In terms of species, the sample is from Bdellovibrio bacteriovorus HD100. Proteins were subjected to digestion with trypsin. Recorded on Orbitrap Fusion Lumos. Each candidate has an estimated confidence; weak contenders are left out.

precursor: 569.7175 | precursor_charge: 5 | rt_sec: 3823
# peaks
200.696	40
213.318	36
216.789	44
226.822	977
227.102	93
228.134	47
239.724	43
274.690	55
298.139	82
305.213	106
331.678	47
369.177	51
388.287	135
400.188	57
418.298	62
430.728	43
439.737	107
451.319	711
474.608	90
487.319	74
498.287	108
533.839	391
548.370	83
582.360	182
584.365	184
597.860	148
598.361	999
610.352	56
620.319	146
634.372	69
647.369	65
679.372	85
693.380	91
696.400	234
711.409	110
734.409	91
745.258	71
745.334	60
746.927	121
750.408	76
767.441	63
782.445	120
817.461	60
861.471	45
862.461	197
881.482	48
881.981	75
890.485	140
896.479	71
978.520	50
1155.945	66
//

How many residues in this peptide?
It has 18 residues.

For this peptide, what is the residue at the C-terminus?
K = lysine.

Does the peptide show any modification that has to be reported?
Yes, the peptide carries a TMTpro tag on the N-terminus, a TMTpro tag on K4 and a TMTpro tag on K18.

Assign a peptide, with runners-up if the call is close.
#1 [TMTpro]-LSEK[TMTpro]EPEAASELNAANMK[TMTpro] (0.99)

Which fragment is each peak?
EP internal	227.10
LN internal	228.13
PEA internal	298.14
intact tag	305.21
PEAA internal	369.18
b1+	418.30
y1+	451.32
b2-H2O+	487.32
b4++	533.84
y2+	582.36
b5++	598.36
b3+	634.37
y3-NH3+	679.37
y3+	696.40
b7++	711.41
b8++	746.93
y4-NH3+	750.41
y4+	767.44
b9++	782.45
b11-H2O++	881.48
b11-H2O++ isotope	881.98
b11++	890.49